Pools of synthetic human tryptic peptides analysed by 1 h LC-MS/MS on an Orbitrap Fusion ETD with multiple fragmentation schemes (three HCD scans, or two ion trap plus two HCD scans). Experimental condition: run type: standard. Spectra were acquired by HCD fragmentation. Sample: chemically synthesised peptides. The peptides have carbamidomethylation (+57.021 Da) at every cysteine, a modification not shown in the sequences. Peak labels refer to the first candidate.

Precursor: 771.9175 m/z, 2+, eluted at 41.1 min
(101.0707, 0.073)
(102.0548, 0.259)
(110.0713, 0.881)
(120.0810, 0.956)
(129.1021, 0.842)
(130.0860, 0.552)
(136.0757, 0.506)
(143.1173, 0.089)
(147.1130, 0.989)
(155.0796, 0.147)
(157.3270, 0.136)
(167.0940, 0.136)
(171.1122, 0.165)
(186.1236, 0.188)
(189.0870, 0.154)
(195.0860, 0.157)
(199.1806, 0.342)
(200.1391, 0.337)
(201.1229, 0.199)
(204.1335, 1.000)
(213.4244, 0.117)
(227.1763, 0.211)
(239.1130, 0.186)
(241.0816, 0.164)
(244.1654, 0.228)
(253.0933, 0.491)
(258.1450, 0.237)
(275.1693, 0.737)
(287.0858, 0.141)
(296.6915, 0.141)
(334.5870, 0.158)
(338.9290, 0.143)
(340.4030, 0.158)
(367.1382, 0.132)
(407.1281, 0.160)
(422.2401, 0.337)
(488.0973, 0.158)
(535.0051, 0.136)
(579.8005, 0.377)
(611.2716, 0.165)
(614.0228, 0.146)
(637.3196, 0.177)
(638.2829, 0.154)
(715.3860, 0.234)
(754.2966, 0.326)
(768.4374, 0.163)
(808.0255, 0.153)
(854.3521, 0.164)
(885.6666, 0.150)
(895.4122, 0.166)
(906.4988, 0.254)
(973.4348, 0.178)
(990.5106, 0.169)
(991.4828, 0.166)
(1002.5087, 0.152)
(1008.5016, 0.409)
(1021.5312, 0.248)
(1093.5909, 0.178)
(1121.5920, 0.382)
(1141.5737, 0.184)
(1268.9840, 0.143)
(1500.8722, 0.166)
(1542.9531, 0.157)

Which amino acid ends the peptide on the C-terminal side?
Residue: lysine (K).

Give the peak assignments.
147.1130 (y1 +K), 204.1335 (y2 +G), 275.1693 (y3 +A), 422.2401 (y4 +F), 906.4988 (y9), 1021.5312 (y10 +D), 579.8005 (y11²⁺ +H), 715.3860 (y14²⁺ +LGT), 227.1763 (b2 +IL), 637.3196 (b6), 1008.5016 (b10), 1121.5920 (b11 +L), 129.1021 (y1-H2O), 130.0860 (y1-NH3), 186.1236 (y2-H2O), 258.1450 (y3-NH3), 1141.5737 (y11-NH3), 990.5106 (b10-H2O), 991.4828 (b10-NH3), 199.1806 (a2), 143.1173 (int. LG-CO), 171.1122 (int. LG), 201.1229 (int. LS), 239.1130 (int. TH), 253.0933 (int. HD), 367.1382 (int. HDN), 110.0713 (H immonium), 120.0810 (F immonium)

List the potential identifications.
1. ILGTHDNLSGLFAGK (prob. 99%)

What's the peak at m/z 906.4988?
m/z: 906.4988 | Ion: y9 | Description: the last 9 residues (NLSGLFAGK), charge 1+

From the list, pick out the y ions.
y1, y2, y3, y4, y9, y10, y11 and y14.

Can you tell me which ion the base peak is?
That's y2 at m/z 204.1335, in other words the last 2 residues (GK), charge 1+.